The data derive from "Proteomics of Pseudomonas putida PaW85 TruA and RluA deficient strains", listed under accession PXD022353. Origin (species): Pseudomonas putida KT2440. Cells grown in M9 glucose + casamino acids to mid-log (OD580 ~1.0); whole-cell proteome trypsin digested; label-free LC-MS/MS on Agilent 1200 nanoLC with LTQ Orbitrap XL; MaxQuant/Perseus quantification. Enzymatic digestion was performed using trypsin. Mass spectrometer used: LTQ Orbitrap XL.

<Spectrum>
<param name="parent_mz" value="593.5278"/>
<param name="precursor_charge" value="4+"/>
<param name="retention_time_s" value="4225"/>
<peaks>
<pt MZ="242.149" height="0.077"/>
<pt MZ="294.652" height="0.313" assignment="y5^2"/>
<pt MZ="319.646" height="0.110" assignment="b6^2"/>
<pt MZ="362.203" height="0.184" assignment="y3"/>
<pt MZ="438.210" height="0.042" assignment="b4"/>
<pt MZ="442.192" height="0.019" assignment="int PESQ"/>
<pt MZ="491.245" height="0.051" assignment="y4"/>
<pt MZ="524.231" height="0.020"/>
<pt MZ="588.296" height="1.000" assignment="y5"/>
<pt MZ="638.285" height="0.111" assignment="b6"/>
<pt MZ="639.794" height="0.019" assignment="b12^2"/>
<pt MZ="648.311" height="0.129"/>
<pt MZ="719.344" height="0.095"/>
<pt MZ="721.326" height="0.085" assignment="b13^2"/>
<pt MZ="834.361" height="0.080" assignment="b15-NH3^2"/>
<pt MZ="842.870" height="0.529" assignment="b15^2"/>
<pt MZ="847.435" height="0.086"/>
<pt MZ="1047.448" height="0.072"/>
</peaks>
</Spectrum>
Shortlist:
1) KGDHAEPTTHFGYQDVPESQK, 90%
Molecular formula: C103H151N29O36
Theoretical neutral mass: 2370.0877 Da
Error: -2.3 ppm
Cleavages seen: 8 of 20
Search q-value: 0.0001
Protein match: Ubiquinone/menaquinone biosynthesis C-methyltransferase UbiE (ubiE, Q88D17)
Position in protein: 6-26
Stretches of unproven order: K1-H4, A5-E6, P7-G12, Q14-D15, S19-K21